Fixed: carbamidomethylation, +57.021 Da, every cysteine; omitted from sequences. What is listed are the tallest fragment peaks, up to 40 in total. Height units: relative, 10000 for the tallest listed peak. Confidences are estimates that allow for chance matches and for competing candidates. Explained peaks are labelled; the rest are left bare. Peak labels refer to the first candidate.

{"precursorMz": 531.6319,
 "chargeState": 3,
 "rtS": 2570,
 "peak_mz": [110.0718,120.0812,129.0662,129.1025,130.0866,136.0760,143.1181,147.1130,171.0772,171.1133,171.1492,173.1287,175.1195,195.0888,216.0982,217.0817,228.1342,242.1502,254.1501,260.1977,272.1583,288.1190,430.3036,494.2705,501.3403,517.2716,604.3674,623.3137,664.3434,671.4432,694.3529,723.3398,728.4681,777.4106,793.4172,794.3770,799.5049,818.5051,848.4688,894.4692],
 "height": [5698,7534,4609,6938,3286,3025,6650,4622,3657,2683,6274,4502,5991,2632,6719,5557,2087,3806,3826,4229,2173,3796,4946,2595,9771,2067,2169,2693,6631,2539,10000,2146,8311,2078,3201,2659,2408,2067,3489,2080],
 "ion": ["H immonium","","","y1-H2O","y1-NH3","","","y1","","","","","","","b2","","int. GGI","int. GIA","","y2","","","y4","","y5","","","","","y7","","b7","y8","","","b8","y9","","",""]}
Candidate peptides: {"TNIGHAEAAGGIAGLIK": "good, 85%", "TNIGHAEAAGGLAGLIK": "speculative, 15%"}
These differ only by I and L, which have the same mass.
Mods: none; Formula: C69H117N21O22; Calculated monoisotopic mass: 1591.8682 Da; Mass error: +3.6 ppm; Matched intensity: 41%; Backbone bonds with an ion: 9 of 16; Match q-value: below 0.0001; Stretches of unproven order: T1-N2, I3-E7, G11-I12, G14-L15

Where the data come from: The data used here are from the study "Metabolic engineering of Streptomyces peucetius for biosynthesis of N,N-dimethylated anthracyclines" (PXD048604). The sample was taken from Streptomyces peucetius subsp. caesius. Protease: trypsin. The spectra come from Q Exactive HF, and fragmentation was by HCD.